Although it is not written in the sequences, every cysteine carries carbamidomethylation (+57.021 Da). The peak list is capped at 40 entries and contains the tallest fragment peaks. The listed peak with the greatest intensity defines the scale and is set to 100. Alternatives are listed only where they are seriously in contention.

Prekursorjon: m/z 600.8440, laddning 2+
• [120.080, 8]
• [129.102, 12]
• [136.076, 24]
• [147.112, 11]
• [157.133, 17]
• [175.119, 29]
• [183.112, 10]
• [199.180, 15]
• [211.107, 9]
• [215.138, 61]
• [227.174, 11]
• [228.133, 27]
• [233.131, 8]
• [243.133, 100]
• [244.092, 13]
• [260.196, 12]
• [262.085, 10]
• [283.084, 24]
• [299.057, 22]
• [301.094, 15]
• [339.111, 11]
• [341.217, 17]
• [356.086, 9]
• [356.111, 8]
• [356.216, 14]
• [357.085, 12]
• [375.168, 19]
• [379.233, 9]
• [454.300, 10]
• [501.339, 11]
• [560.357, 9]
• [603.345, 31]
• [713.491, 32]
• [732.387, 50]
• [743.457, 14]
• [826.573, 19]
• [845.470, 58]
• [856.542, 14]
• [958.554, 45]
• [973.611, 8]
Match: LEILETIVDR - 0.99
Formula: C53H93N13O18; Monoisotopic mass: 1199.6762 Da; Intensity explained: 49%; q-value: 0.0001; Protein: 5'-AMP-activated protein kinase subunit gamma-2 (PRKAG2, Q9UGJ0); Stretches of unproven order: L1-E2, T6-D9
Fragment assignments: y1 175.119 | internal IL-CO 199.180 | a2 215.138 | internal IL 227.174 | b2 243.133 | b3 356.216 | y5 603.345 | y6 732.387 | y7 845.470 | y8 958.554
Probably mixed in: LNM[Oxidation]ILVQILK (2+, m/z 600.87): y1 147.112 | b2 228.133 | y2 260.196 | b3 375.168 | y4 501.339 | y6 713.491 | y7 826.573 | y8 973.611

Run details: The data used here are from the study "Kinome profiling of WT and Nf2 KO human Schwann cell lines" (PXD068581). The sample material stems from Homo sapiens. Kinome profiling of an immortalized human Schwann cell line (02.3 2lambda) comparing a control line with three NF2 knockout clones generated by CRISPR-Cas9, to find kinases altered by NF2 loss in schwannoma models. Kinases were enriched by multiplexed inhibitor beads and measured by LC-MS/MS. Recorded for this sample: strain: hTERT ipn02.3 2lambda Schwann cell line; material: cultured Schwann cells; genotype: NF2 knockout; clone: NF2 knockout clone 3; medium: DMEM with 10% fetal bovine serum; extract: multiplexed kinase inhibitor bead (MIB) enrichment. The peptides result from digestion with trypsin. Spectra were acquired by HCD fragmentation; the instrument was Q Exactive HF.